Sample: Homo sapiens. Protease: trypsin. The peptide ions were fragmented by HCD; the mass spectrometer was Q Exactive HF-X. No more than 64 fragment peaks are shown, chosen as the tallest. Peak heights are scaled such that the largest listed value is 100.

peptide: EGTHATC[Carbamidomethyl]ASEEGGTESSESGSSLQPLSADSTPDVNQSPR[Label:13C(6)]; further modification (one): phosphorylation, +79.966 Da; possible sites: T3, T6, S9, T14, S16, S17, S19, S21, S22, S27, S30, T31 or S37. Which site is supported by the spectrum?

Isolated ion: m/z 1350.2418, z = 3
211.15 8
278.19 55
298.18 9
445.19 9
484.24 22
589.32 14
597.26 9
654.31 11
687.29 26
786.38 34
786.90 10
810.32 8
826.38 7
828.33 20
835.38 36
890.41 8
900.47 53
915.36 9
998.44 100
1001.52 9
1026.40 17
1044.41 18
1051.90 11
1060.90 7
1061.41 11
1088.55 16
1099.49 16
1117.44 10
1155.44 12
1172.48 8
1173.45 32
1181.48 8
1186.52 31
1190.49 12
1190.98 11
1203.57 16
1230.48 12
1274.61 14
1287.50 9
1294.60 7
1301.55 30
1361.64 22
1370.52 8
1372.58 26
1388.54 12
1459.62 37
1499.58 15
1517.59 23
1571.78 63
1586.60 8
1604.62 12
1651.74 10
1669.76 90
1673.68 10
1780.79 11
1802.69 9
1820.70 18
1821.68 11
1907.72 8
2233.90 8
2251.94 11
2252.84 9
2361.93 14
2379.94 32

It sits on S37: EGTHATC[Carbamidomethyl]ASEEGGTESSESGSSLQPLSADSTPDVNQS[Phospho]PR[Label:13C(6)]. When tested against y3 at 445.19, y5 at 687.29 and y8 at 998.44, the placement at S37 holds and the placement at T31 does not. Supporting ion data: y5 at 687.29, y8 at 998.44 and y9 at 1099.49. Fit: S37, not S30. The ions y8 at 998.44, y10 at 1186.52 and y11 at 1301.55 fit S37 and not S27.

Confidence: secure
Peak annotations: y8 = 998.44, y15 = 1669.76, y15-H3PO4 = 1571.78, y2 = 278.19, y8-H3PO4 = 900.47, y13 = 1459.62, y15++ = 835.38, b24 = 2379.94, b11 = 1173.45, y10 = 1186.52, y11 = 1301.55, y5 = 687.29, y12 = 1372.58, b15 = 1517.59, y13-H3PO4 = 1361.64, internal-PLSAD = 484.24, b8 = 828.33, b18 = 1820.70, b10 = 1044.41, b21++ = 1026.40, y10-H3PO4 = 1088.55, y9 = 1099.49, y11-H3PO4 = 1203.57, b15-H2O = 1499.58, y12-H3PO4 = 1274.61, b24-H2O = 2361.93, y5-H3PO4 = 589.32, b12 = 1230.48, b16 = 1604.62, b11-H2O = 1155.44, b14 = 1388.54, b24++ = 1190.49, y16-NH3 = 1780.79, y15-H2O = 1651.74, b23-H2O++ = 1117.44, y3 = 445.19, b9 = 915.36, b13 = 1287.50, b18-H2O = 1802.69, y9-H3PO4 = 1001.52, internal-PLS = 298.18, b6 = 597.26, b16-H2O = 1586.60, b8-H2O = 810.32, b19 = 1907.72, b23-H2O = 2233.90, b24-H2O++ = 1181.48, b14-H2O = 1370.52, y16-H2O++ = 890.41, internal-PL = 211.15, b22-H2O++ = 1060.90, y15-H2O++ = 826.38